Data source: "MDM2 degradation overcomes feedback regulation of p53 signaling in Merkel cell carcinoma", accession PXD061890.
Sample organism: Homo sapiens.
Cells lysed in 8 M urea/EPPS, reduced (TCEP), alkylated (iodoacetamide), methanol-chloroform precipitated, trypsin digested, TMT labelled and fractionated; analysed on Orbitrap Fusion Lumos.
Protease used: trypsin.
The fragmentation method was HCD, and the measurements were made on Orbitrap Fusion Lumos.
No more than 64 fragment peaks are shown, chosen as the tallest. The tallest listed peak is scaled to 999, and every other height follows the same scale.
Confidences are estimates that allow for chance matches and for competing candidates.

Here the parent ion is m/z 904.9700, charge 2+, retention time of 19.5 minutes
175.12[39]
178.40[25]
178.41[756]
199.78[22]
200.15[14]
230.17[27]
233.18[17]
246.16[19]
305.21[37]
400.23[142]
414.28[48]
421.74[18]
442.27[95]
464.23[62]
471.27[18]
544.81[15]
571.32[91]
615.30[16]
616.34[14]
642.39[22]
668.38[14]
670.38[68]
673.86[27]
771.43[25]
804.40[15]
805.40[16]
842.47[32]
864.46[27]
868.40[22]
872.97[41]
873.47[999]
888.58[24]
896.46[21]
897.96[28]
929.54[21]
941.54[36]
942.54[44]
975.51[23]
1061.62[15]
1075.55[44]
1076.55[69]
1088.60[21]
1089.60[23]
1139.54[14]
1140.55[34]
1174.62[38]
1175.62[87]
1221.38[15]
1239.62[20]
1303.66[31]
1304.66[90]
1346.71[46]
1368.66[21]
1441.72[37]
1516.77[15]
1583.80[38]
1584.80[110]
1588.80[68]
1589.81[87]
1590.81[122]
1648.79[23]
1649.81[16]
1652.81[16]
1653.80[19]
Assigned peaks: {"175.12": "y1+", "246.16": "y2+", "305.21": "intact tag", "400.23": "y4-CH4SO+", "414.28": "a1+", "442.27": "b1+", "464.23": "y4+", "544.81": "b7++", "571.32": "b2+", "642.39": "a3+", "670.38": "b3+", "771.43": "b4+", "804.40": "y8-CH4SO+", "842.47": "b5+", "868.40": "y8+", "872.97": "p-CH4SO++", "896.46": "p-NH3++", "941.54": "b6+", "1075.55": "y11-CH4SO+", "1088.60": "b7+", "1089.60": "b7+ iso1", "1139.54": "y11+", "1174.62": "y12-CH4SO+", "1303.66": "y13-CH4SO+"}
Assignment: [TMTpro]-HEVTAVFAADAM[Oxidation]AR [99%]
Mods: a TMTpro tag on the N-terminus and oxidation on M12 | Formula: C72[13C]7H126N20[15N]2O24S | Calculated monoisotopic mass: 1807.9212 Da | Cleavages seen: 10 of 13 | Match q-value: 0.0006 | Protein match: 2-hydroxyacyl-CoA lyase 2 (ILVBL, A1L0T0) | Taxon: Homo sapiens | Observed mass: 1807.925 Da | Order not shown by the fragments: A8-D10, A11-M12